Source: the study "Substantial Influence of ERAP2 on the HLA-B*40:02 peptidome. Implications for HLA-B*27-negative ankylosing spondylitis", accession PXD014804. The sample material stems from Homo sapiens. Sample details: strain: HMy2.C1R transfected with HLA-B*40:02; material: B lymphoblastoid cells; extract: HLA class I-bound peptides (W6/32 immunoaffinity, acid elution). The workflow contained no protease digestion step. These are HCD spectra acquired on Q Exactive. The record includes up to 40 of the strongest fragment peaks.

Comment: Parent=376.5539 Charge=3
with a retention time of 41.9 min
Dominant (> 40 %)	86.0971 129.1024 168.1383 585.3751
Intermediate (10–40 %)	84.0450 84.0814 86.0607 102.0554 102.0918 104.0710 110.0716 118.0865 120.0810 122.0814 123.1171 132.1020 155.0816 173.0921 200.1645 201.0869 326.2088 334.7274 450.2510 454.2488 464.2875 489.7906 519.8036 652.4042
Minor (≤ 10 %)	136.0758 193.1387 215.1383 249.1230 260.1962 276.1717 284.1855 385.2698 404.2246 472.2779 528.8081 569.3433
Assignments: 132.1020 y1 +L, 260.1962 y2 +K, 652.4042 y5 +TKY, 464.2875 y7(2+) +FK, 528.8081 y8(2+) +E, 201.0869 b2 +AE, 519.8036 y8-18(2+), 173.0921 a2, 84.0450 imm E-18, 84.0814 imm K-17, 86.0971 imm L/I, 102.0554 imm E, 120.0810 imm F, 136.0758 imm Y
Rank 1: AEFKTKYKL
Confidence: 99%
Other contenders: none close
Modified residues: none | Calculated mass: 1126.6386 Da | Explained intensity: 42% | Backbone bonds with an ion: 5 of 8 | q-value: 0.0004 | Protein's organism: Homo sapiens